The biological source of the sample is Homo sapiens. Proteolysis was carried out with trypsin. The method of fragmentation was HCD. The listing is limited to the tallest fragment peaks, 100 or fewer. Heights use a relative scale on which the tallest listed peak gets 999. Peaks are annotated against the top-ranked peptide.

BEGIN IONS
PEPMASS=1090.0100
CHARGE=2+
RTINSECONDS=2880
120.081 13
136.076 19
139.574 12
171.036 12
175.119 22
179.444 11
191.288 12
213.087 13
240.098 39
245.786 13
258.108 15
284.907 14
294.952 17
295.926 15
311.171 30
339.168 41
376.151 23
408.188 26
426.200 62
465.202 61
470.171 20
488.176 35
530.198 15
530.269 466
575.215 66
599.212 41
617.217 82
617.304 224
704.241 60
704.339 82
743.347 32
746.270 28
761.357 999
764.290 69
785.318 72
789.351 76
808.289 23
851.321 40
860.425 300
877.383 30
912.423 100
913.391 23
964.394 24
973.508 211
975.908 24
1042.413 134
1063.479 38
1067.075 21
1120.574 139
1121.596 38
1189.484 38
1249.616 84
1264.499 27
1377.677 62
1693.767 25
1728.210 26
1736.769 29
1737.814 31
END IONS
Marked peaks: y1 +R 175.119, y6 530.269, y7 +S 617.304, y8 +S 704.339, y9 +G 761.357, y10 +V 860.425, y11 +L 973.508, y12 +F 1120.574, y13 +E 1249.616, y14 +Q 1377.677, y9-H2O 743.347, b6-NH3 785.318, b8-NH3 1042.413, b9-NH3 1189.484, int(EQ-H2O) 240.098, int(EQ) 258.108, imm. F 120.081
ID: [+43.0058]-QQ[+0.9840]VSWEQEFLVGSSPGGSGR, 0.85; else [+43.0058]-Q[+0.9840]QVSWEQEFLVGSSPGGSGR, 0.15
Too few site-determining ions to place the modification firmly.
PTMs: carbamylation on the N-terminus and deamidation on Q2
Calculated monoisotopic mass: 2177.9978 Da
Order taken from the database: Q1-E6, P15-G19